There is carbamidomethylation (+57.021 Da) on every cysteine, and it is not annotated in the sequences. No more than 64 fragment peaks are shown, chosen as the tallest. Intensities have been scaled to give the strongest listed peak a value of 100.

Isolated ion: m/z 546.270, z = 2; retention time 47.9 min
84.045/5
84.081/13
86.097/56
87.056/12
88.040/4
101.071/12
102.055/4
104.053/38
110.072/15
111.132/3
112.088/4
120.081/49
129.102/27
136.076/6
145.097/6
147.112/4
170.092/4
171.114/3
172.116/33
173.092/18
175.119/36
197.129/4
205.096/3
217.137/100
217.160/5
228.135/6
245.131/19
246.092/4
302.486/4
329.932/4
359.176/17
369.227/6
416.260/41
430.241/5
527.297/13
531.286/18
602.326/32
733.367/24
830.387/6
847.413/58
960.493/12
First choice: MLNMADGLAR
Probability: 99%
PTMs: none
Formula: C44H78N14O14S2
Monoisotopic mass: 1090.5263 Da
Matched intensity: 67%
Bond coverage: 7 of 9
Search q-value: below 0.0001
Residues the ladder does not order: G7-A9
What each peak is:
  217.14 a2
  847.41 y8
  86.10 imm. L/I
  416.26 y4
  104.05 imm. M
  175.12 y1
  602.33 y6
  733.37 y7
  245.13 b2
  531.29 y5
  359.18 b3
  87.06 imm. N
  960.49 y9
  228.14 int LN
  830.39 y8-NH3
  88.04 imm. D
  112.09 imm. R-NH3
  246.09 int NM
  171.11 int GL

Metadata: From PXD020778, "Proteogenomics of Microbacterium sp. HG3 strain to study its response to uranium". The material is from Microbacterium sp. The sample: strain: HG3. Cleavage enzyme: trypsin. The data come from Q Exactive HF.